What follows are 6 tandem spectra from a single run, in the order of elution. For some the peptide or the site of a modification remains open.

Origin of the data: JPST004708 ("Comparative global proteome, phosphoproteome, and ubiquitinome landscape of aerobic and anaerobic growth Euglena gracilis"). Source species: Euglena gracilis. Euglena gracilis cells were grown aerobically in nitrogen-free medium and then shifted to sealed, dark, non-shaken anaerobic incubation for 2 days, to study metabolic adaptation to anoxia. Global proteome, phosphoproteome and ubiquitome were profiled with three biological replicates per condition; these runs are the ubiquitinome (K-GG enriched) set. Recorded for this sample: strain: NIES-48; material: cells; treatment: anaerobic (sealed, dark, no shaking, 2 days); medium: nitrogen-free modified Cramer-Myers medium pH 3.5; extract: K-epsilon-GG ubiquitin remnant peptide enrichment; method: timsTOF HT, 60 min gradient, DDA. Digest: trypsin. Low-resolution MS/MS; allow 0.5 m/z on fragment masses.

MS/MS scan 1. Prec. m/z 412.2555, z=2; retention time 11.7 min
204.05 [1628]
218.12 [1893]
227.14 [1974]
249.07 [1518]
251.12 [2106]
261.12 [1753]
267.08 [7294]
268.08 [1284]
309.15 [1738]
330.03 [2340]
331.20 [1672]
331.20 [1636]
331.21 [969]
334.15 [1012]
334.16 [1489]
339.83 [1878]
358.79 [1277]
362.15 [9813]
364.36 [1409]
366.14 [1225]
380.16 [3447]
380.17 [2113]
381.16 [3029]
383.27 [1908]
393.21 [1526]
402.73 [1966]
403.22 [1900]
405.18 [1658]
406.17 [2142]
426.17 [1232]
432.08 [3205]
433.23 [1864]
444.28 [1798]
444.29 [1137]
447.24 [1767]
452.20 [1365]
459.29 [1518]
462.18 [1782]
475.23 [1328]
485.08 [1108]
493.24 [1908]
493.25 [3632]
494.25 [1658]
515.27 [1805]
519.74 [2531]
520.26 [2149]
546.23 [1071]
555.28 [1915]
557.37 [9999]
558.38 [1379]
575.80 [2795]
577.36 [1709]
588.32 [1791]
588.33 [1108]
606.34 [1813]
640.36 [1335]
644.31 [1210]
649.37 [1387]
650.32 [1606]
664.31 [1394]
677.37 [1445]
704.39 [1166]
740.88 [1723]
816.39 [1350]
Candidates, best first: {"EHILLAK": "85%"}
Cleavages seen: 5 of 6
Source protein: Elongation factor Tu, chloroplastic (tufA, P02991)
Explained peaks:
204.05 [1628] (n/a)
218.12 [1893] (y(2)+)
227.14 [1974] (n/a)
249.07 [1518] (b(2)-H2O+)
251.12 [2106] (n/a)
261.12 [1753] (n/a)
267.08 [7294] (b(2)+)
268.08 [1284] (n/a)
309.15 [1738] (n/a)
330.03 [2340] (n/a)
331.20 [1672] (y(3)+)
331.20 [1636] (n/a)
331.21 [969] (n/a)
334.15 [1012] (n/a)
334.16 [1489] (n/a)
339.83 [1878] (n/a)
358.79 [1277] (n/a)
362.15 [9813] (b(3)-H2O+)
364.36 [1409] (n/a)
366.14 [1225] (n/a)
380.16 [3447] (b(3)+)
380.17 [2113] (n/a)
381.16 [3029] (n/a)
383.27 [1908] (n/a)
393.21 [1526] (n/a)
402.73 [1966] (n/a)
403.22 [1900] (parent-H2O++)
405.18 [1658] (n/a)
406.17 [2142] (n/a)
426.17 [1232] (n/a)
432.08 [3205] (n/a)
433.23 [1864] (n/a)
444.28 [1798] (y(4)+)
444.29 [1137] (n/a)
447.24 [1767] (n/a)
452.20 [1365] (n/a)
459.29 [1518] (n/a)
462.18 [1782] (n/a)
475.23 [1328] (b(4)-H2O+)
485.08 [1108] (n/a)
493.24 [1908] (n/a)
493.25 [3632] (b(4)+)
494.25 [1658] (n/a)
515.27 [1805] (n/a)
519.74 [2531] (n/a)
520.26 [2149] (n/a)
546.23 [1071] (n/a)
555.28 [1915] (n/a)
557.37 [9999] (y(5)+)
558.38 [1379] (y(5)+ iso1)
575.80 [2795] (n/a)
577.36 [1709] (n/a)
588.32 [1791] (b(5)-H2O+)
588.33 [1108] (n/a)
606.34 [1813] (b(5)+)
640.36 [1335] (n/a)
644.31 [1210] (n/a)
649.37 [1387] (n/a)
650.32 [1606] (n/a)
664.31 [1394] (n/a)
677.37 [1445] (b(6)+)
704.39 [1166] (n/a)
740.88 [1723] (n/a)
816.39 [1350] (n/a)

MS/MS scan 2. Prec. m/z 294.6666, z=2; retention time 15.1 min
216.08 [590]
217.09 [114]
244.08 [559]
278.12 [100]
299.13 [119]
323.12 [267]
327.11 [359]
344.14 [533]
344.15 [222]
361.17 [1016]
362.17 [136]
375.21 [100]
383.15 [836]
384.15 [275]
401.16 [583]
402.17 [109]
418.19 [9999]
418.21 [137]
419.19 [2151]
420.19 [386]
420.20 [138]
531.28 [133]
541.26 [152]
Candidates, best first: none found

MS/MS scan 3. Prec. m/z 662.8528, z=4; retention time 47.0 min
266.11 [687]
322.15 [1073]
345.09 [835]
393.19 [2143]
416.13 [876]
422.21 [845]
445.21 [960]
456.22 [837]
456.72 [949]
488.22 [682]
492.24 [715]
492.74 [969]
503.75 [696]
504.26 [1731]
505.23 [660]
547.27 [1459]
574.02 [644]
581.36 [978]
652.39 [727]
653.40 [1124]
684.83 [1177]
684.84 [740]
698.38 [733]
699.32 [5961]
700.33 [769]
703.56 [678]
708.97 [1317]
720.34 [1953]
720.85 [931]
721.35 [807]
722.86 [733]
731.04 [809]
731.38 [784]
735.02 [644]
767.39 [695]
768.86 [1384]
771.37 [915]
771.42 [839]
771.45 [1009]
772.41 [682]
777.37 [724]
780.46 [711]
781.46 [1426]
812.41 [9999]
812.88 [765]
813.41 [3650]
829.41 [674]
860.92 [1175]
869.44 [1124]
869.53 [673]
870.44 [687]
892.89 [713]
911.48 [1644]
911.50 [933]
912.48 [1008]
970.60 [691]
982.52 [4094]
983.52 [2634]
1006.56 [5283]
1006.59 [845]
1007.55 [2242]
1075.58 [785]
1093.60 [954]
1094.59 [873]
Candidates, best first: {"NPKPFDIVAINAGSMSPEQAAHLLK": "99%"}
Cleavages seen: 12 of 24
Explained peaks:
266.11 [687] (n/a)
322.15 [1073] (b(3)-H2O+)
345.09 [835] (n/a)
393.19 [2143] (n/a)
416.13 [876] (n/a)
422.21 [845] (n/a)
445.21 [960] (n/a)
456.22 [837] (b(8)++)
456.72 [949] (n/a)
488.22 [682] (n/a)
492.24 [715] (n/a)
492.74 [969] (n/a)
503.75 [696] (y(9)++)
504.26 [1731] (n/a)
505.23 [660] (n/a)
547.27 [1459] (y(10)++)
574.02 [644] (n/a)
581.36 [978] (y(5)+)
652.39 [727] (y(6)+)
653.40 [1124] (n/a)
684.83 [1177] (y(13)++)
684.84 [740] (n/a)
698.38 [733] (n/a)
699.32 [5961] (b(6)+)
700.33 [769] (b(6)+ iso1)
703.56 [678] (n/a)
708.97 [1317] (n/a)
720.34 [1953] (y(14)++)
720.85 [931] (n/a)
721.35 [807] (n/a)
722.86 [733] (n/a)
731.04 [809] (n/a)
731.38 [784] (n/a)
735.02 [644] (n/a)
767.39 [695] (n/a)
768.86 [1384] (n/a)
771.37 [915] (n/a)
771.42 [839] (n/a)
771.45 [1009] (n/a)
772.41 [682] (n/a)
777.37 [724] (y(15)++)
780.46 [711] (y(7)+)
781.46 [1426] (n/a)
812.41 [9999] (b(7)+)
812.88 [765] (b(16)-H2O++)
813.41 [3650] (n/a)
829.41 [674] (n/a)
860.92 [1175] (n/a)
869.44 [1124] (y(17)++)
869.53 [673] (n/a)
870.44 [687] (n/a)
892.89 [713] (n/a)
911.48 [1644] (b(8)+)
911.50 [933] (n/a)
912.48 [1008] (n/a)
970.60 [691] (n/a)
982.52 [4094] (b(9)+)
983.52 [2634] (b(9)+ iso1)
1006.56 [5283] (y(9)+)
1006.59 [845] (n/a)
1007.55 [2242] (n/a)
1075.58 [785] (y(10)-H2O+)
1093.60 [954] (y(10)+)
1094.59 [873] (n/a)

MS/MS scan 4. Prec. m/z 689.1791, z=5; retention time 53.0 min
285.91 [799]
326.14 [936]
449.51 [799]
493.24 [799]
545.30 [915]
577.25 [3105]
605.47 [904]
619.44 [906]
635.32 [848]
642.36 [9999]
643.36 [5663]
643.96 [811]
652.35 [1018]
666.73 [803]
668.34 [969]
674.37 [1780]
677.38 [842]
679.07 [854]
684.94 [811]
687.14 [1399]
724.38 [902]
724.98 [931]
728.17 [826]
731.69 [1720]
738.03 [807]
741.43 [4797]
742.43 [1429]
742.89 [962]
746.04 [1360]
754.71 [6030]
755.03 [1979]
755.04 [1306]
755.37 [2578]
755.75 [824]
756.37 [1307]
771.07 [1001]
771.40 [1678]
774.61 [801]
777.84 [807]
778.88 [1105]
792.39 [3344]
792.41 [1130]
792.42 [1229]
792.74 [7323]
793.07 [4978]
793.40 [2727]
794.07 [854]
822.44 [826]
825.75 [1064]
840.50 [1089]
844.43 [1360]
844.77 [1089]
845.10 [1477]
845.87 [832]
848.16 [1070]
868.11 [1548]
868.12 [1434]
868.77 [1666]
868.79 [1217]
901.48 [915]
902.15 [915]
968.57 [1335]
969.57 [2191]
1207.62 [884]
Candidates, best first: {"VFERMRVSEVYHGRLAM(+15.99)LAIVGAVVPDILGK": "80%", "VFERM(+15.99)RVSEVYHGRLAMLAIVGAVVPDILGK": "10%"}
The peaks do not settle the modification site.
Source protein: Chloroplast light-harvesting complex I protein (Lhca5, A8HPC6)
Explained peaks (best match):
285.91 [799] (n/a)
326.14 [936] (n/a)
449.51 [799] (n/a)
493.24 [799] (n/a)
545.30 [915] (y(5)+)
577.25 [3105] (n/a)
605.47 [904] (n/a)
619.44 [906] (n/a)
635.32 [848] (n/a)
642.36 [9999] (y(6)+)
643.36 [5663] (n/a)
643.96 [811] (n/a)
652.35 [1018] (n/a)
666.73 [803] (n/a)
668.34 [969] (n/a)
674.37 [1780] (n/a)
677.38 [842] (n/a)
679.07 [854] (n/a)
684.94 [811] (n/a)
687.14 [1399] (n/a)
724.38 [902] (y(7)-NH3+)
724.98 [931] (n/a)
728.17 [826] (n/a)
731.69 [1720] (n/a)
738.03 [807] (n/a)
741.43 [4797] (y(7)+)
742.43 [1429] (y(7)+ iso1)
742.89 [962] (n/a)
746.04 [1360] (n/a)
754.71 [6030] (b(19)+++)
755.03 [1979] (n/a)
755.04 [1306] (n/a)
755.37 [2578] (n/a)
755.75 [824] (n/a)
756.37 [1307] (n/a)
771.07 [1001] (n/a)
771.40 [1678] (n/a)
774.61 [801] (n/a)
777.84 [807] (n/a)
778.88 [1105] (n/a)
792.39 [3344] (y(16)++ or b(20)+++)
792.41 [1130] (n/a)
792.42 [1229] (n/a)
792.74 [7323] (n/a)
793.07 [4978] (n/a)
793.40 [2727] (n/a)
794.07 [854] (n/a)
822.44 [826] (y(8)-H2O+)
825.75 [1064] (n/a)
840.50 [1089] (y(8)+)
844.43 [1360] (n/a)
844.77 [1089] (n/a)
845.10 [1477] (n/a)
845.87 [832] (n/a)
848.16 [1070] (n/a)
868.11 [1548] (n/a)
868.12 [1434] (n/a)
868.77 [1666] (n/a)
868.79 [1217] (n/a)
901.48 [915] (b(7)-NH3+ or b(24)+++)
902.15 [915] (n/a)
968.57 [1335] (y(10)+)
969.57 [2191] (n/a)
1207.62 [884] (n/a)

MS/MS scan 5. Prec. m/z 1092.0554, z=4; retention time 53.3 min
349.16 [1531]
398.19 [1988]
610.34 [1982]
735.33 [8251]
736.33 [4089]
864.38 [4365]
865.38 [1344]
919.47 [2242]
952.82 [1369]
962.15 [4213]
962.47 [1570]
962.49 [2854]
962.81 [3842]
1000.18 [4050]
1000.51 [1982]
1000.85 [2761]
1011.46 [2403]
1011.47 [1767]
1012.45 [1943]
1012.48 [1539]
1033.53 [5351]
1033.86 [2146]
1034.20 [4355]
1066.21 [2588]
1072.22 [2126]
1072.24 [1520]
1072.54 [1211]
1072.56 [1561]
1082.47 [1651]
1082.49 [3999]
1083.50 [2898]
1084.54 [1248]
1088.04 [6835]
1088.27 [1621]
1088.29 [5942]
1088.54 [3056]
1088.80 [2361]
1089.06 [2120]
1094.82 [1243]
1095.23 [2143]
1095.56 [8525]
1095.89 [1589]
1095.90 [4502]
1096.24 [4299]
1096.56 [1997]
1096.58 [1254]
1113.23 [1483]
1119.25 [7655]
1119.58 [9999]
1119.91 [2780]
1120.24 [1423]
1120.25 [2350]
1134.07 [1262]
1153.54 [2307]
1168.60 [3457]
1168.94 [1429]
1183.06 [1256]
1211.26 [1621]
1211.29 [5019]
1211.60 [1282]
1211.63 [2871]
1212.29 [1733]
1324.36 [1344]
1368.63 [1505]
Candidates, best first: {"IHFVLSSYAPIISAEKAYHEQLSVAEITNAAFEPASMMAK": "90%"}
Cleavages seen: 12 of 39
Explained peaks:
349.16 [1531] (y(3)+)
398.19 [1988] (b(3)+)
610.34 [1982] (b(5)+)
735.33 [8251] (y(7)+)
736.33 [4089] (y(7)+ iso1)
864.38 [4365] (y(8)+)
865.38 [1344] (y(8)+ iso1)
919.47 [2242] (b(25)+++ or a(8)+)
952.82 [1369] (n/a)
962.15 [4213] (n/a)
962.47 [1570] (n/a)
962.49 [2854] (b(26)+++)
962.81 [3842] (n/a)
1000.18 [4050] (b(27)+++)
1000.51 [1982] (b(9)-H2O+)
1000.85 [2761] (n/a)
1011.46 [2403] (y(9)+)
1011.47 [1767] (n/a)
1012.45 [1943] (n/a)
1012.48 [1539] (n/a)
1033.53 [5351] (b(28)+++)
1033.86 [2146] (n/a)
1034.20 [4355] (n/a)
1066.21 [2588] (n/a)
1072.22 [2126] (n/a)
1072.24 [1520] (n/a)
1072.54 [1211] (n/a)
1072.56 [1561] (n/a)
1082.47 [1651] (n/a)
1082.49 [3999] (y(10)+)
1083.50 [2898] (y(10)+ iso1)
1084.54 [1248] (n/a)
1088.04 [6835] (n/a)
1088.27 [1621] (n/a)
1088.29 [5942] (n/a)
1088.54 [3056] (n/a)
1088.80 [2361] (n/a)
1089.06 [2120] (n/a)
1094.82 [1243] (n/a)
1095.23 [2143] (n/a)
1095.56 [8525] (b(30)+++)
1095.89 [1589] (n/a)
1095.90 [4502] (n/a)
1096.24 [4299] (n/a)
1096.56 [1997] (n/a)
1096.58 [1254] (n/a)
1113.23 [1483] (n/a)
1119.25 [7655] (n/a)
1119.58 [9999] (y(21)++)
1119.91 [2780] (n/a)
1120.24 [1423] (n/a)
1120.25 [2350] (n/a)
1134.07 [1262] (n/a)
1153.54 [2307] (y(11)+)
1168.60 [3457] (n/a)
1168.94 [1429] (n/a)
1183.06 [1256] (n/a)
1211.26 [1621] (n/a)
1211.29 [5019] (b(33)+++)
1211.60 [1282] (n/a)
1211.63 [2871] (n/a)
1212.29 [1733] (n/a)
1324.36 [1344] (n/a)
1368.63 [1505] (y(13)+)

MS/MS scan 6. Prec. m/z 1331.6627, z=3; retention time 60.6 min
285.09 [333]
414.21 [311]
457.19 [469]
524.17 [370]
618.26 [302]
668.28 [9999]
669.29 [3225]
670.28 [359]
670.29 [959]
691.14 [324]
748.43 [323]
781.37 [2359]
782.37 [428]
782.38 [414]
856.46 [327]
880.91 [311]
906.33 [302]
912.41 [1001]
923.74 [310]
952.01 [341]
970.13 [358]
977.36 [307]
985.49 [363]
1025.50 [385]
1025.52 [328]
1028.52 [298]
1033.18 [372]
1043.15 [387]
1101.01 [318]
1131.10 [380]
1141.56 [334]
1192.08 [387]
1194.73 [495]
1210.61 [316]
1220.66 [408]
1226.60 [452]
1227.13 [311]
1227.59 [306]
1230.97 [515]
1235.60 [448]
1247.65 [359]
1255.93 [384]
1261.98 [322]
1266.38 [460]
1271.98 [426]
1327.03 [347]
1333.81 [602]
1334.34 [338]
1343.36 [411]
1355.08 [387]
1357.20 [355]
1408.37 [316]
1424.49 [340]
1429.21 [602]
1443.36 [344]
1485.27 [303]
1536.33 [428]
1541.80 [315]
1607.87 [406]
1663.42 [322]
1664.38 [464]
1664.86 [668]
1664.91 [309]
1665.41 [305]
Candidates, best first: {"EMQSEAGAAGALHGALAAGAIATTFTASQGLLLMIPNM(+15.99)YK": "60%"}
Explained peaks:
285.09 [333] (n/a)
414.21 [311] (n/a)
457.19 [469] (y(3)+)
524.17 [370] (n/a)
618.26 [302] (n/a)
668.28 [9999] (y(5)+)
669.29 [3225] (y(5)+ iso1)
670.28 [359] (n/a)
670.29 [959] (n/a)
691.14 [324] (n/a)
748.43 [323] (n/a)
781.37 [2359] (y(6)+)
782.37 [428] (y(6)+ iso1)
782.38 [414] (n/a)
856.46 [327] (n/a)
880.91 [311] (n/a)
906.33 [302] (n/a)
912.41 [1001] (y(7)+)
923.74 [310] (n/a)
952.01 [341] (n/a)
970.13 [358] (n/a)
977.36 [307] (n/a)
985.49 [363] (b(11)-H2O+)
1025.50 [385] (n/a)
1025.52 [328] (n/a)
1028.52 [298] (n/a)
1033.18 [372] (n/a)
1043.15 [387] (n/a)
1101.01 [318] (n/a)
1131.10 [380] (n/a)
1141.56 [334] (n/a)
1192.08 [387] (n/a)
1194.73 [495] (n/a)
1210.61 [316] (n/a)
1220.66 [408] (n/a)
1226.60 [452] (n/a)
1227.13 [311] (n/a)
1227.59 [306] (n/a)
1230.97 [515] (n/a)
1235.60 [448] (n/a)
1247.65 [359] (n/a)
1255.93 [384] (n/a)
1261.98 [322] (n/a)
1266.38 [460] (n/a)
1271.98 [426] (n/a)
1327.03 [347] (n/a)
1333.81 [602] (n/a)
1334.34 [338] (n/a)
1343.36 [411] (b(29)++)
1355.08 [387] (n/a)
1357.20 [355] (n/a)
1408.37 [316] (n/a)
1424.49 [340] (n/a)
1429.21 [602] (n/a)
1443.36 [344] (n/a)
1485.27 [303] (n/a)
1536.33 [428] (n/a)
1541.80 [315] (n/a)
1607.87 [406] (n/a)
1663.42 [322] (b(35)++)
1664.38 [464] (n/a)
1664.86 [668] (n/a)
1664.91 [309] (n/a)
1665.41 [305] (n/a)